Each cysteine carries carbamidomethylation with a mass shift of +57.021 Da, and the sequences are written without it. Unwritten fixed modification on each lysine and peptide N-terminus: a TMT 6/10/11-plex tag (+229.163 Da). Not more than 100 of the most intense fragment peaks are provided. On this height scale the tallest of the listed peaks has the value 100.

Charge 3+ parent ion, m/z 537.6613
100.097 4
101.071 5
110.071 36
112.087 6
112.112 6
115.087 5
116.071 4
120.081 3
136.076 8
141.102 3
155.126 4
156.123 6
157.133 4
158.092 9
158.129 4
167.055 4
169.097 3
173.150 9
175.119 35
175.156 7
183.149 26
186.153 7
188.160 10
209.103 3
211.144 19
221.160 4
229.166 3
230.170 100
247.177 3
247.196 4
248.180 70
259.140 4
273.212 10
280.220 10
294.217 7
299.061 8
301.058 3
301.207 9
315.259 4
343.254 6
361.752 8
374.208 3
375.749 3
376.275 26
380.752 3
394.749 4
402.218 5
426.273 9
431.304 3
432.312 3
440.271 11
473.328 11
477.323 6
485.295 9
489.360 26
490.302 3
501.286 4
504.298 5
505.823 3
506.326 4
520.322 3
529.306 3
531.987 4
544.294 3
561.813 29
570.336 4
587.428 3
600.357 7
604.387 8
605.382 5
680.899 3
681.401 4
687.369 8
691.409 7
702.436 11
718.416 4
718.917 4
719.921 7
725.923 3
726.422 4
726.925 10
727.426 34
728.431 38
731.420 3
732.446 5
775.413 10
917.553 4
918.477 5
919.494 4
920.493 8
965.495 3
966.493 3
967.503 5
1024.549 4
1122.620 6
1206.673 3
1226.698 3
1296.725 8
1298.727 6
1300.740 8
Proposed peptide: KYEQDLK
Conf.: 0.99
Chemical formula: C65[13C]12H126N13[15N]3O20 | Bond coverage: 6 of 6 | Organism: Oreochromis niloticus | Residues whose order the peaks leave open: none
Ion assignments:
| m/z | ion |
|---|---|
| 230.170 | cleaved tag |
| 561.813 | b5++ |
| 376.275 | y1 |
| 489.360 | y2 |
| 440.271 | b3++ |
| 136.076 | imm. Y |
| 604.387 | y3 |
| 294.217 | b1++ |
| 1122.620 | b5 |
| 101.071 | imm. Q |
| 732.446 | y4 |
| 504.298 | b4++ |
| 531.987 | precursor-NH3+++ |
| 1024.549 | y6 |
| 587.428 | b1 |
| 375.749 | b2++ |

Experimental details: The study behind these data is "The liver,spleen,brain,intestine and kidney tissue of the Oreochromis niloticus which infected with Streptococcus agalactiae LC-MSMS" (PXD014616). Taxonomy: Oreochromis niloticus niloticus. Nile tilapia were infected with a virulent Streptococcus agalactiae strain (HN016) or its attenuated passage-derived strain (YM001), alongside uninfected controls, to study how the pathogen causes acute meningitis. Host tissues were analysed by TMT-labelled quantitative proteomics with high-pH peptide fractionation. Conditions of this sample: fraction: 10. The proteins had been digested by trypsin. Run on Q Exactive, fragmented with HCD.